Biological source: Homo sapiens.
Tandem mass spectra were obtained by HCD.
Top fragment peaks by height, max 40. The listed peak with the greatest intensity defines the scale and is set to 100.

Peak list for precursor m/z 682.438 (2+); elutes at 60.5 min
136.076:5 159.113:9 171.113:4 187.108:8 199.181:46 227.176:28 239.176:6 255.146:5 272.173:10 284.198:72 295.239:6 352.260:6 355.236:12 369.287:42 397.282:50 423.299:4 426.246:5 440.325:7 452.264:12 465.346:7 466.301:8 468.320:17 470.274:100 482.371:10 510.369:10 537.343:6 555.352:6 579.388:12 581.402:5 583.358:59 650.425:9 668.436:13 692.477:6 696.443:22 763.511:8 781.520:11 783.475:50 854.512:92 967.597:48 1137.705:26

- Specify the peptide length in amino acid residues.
  Peptide length = 13 residues.

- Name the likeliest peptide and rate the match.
  LIGLIASLIPTPR (confidence 0.99)

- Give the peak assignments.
  171.113: int(IG); 199.181: a2; 227.176: b2; 255.146: y2-NH3; 272.173: y2; 284.198: b3; 355.236: int(GLIA); 369.287: a4; 397.282: b4; 452.264: y4-H2O; 470.274: y4; 482.371: a5; 510.369: b5; 581.402: b6; 583.358: y5; 650.425: b7-H2O; 668.436: b7; 696.443: y6; 763.511: b8-H2O; 781.520: b8; 783.475: y7; 854.512: y8; 967.597: y9; 1137.705: y11

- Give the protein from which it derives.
  Tubulin gamma-2 chain (TUBG2, Q9NRH3), residues 253 to 265 (shared; other genes: 1).

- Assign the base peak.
  What appears at m/z 470.274 is y4, namely the last 4 residues (PTPR), charge 1+.

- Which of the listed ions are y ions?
  y2, y4, y5, y6, y7, y8, y9 and y11.

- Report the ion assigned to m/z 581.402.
  Ion b6 is the peak at m/z 581.402: the first 6 residues (LIGLIA), charge 1+.